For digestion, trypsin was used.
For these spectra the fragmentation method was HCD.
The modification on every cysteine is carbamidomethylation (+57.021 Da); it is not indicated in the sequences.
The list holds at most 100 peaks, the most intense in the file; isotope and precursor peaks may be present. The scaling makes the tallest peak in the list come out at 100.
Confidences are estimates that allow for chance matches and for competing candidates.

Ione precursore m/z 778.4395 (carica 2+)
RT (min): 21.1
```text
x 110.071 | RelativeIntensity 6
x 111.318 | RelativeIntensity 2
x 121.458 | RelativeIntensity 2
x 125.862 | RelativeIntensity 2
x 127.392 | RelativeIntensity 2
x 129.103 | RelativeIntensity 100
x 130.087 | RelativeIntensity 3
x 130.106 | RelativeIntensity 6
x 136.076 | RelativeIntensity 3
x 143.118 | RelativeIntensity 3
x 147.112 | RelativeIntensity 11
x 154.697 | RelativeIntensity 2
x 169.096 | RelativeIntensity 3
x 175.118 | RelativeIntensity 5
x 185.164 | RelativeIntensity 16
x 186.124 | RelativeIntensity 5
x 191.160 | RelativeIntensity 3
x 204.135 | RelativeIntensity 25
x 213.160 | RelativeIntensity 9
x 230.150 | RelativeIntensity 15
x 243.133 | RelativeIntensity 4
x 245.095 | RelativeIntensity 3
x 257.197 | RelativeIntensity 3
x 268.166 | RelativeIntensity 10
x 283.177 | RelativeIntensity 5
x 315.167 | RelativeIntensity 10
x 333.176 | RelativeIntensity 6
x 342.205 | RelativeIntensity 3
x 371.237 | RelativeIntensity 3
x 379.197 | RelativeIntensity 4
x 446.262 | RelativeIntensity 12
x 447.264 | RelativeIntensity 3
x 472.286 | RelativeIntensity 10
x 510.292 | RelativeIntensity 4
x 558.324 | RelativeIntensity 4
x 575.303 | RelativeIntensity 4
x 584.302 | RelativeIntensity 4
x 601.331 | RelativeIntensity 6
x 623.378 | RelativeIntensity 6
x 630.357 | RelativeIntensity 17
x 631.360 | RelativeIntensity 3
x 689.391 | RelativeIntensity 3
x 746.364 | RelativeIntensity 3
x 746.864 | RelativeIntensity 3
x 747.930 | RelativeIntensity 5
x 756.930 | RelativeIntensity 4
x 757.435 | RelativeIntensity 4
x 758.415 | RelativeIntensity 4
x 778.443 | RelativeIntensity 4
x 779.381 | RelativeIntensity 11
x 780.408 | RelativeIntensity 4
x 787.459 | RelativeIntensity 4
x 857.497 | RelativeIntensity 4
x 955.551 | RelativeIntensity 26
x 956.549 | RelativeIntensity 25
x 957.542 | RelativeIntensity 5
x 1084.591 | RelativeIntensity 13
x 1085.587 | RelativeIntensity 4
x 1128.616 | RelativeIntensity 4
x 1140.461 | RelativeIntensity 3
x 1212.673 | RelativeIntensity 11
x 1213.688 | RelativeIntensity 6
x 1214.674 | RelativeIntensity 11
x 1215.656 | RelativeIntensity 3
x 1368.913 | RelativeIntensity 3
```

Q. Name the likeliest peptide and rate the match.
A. (+43.01)-ATKKEPAVLELEGK (99%)

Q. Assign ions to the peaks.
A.
129.103,y1-H2O
130.087,y1-NH3
130.106,y1-H2O M+1
147.112,y1
186.124,y2-H2O
204.135,y2
268.166,PAV internal
315.167,y3-H2O
333.176,y3
342.205,VLE internal
446.262,y4
447.264,y4 M+1
472.286,b4
510.292,PAVLE internal
575.303,y5
584.302,b5-NH3
601.331,b5
623.378,PAVLEL internal
778.443,parent(2+)
787.459,y7
955.551,y9
956.549,y9 M+1
1084.591,y10
1085.587,y10 M+1
1212.673,y11

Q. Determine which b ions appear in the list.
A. b4 and b5.

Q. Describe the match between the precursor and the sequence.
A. The m/z calculates to 778.4381, so the error is +1.8 ppm.